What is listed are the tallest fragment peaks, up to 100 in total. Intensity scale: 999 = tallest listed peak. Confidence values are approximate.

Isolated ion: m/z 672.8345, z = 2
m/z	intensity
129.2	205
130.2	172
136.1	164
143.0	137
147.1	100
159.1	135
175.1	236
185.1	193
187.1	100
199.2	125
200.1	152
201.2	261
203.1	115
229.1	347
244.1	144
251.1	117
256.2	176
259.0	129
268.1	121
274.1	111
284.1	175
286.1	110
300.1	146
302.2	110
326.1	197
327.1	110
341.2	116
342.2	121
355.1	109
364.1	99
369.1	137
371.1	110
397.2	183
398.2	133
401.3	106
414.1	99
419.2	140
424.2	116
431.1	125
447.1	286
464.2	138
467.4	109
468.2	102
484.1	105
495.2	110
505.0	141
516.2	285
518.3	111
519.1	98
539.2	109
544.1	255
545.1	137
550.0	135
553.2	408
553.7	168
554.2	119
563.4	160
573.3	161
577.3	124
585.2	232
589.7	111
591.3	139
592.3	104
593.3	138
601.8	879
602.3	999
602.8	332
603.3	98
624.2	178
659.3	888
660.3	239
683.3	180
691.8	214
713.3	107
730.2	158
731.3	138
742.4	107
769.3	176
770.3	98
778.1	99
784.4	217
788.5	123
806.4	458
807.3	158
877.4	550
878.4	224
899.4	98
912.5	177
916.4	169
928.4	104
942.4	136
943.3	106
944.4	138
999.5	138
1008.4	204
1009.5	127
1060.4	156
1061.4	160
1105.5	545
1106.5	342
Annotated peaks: b2 at 143.0; y1 at 147.1; y2-H2O at 200.1; b5 at 468.2; b6 at 539.2; y11^2 at 553.2; y12^2 at 602.3; y7 at 659.3; y7 13C at 660.3; y8 at 806.4; y8 13C at 807.3; y9 at 877.4; y9 13C at 878.4; y10 at 1008.4; y10 13C at 1009.5; y11 at 1105.5; y11 13C at 1106.5
Candidates, best first:
  AAPPMAFPGAESAK (confidence 0.98)
Elemental formula: C60H93N15O18S
Monoisotopic mass: 1343.6544 Da
Error: +0.1 ppm
Explained intensity: 30%
Backbone bonds with an ion: 7 of 13
Species: Trichodesmium erythraeum
Order not shown by the fragments: P8-A13

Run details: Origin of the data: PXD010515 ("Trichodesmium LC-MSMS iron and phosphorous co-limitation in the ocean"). Sample: Trichodesmium erythraeum IMS101. The sample: strain: IMS101. Protease used: trypsin. The experiment used Orbitrap Fusion as its mass spectrometer. Fragment masses are of low resolution, good to about 0.5 m/z.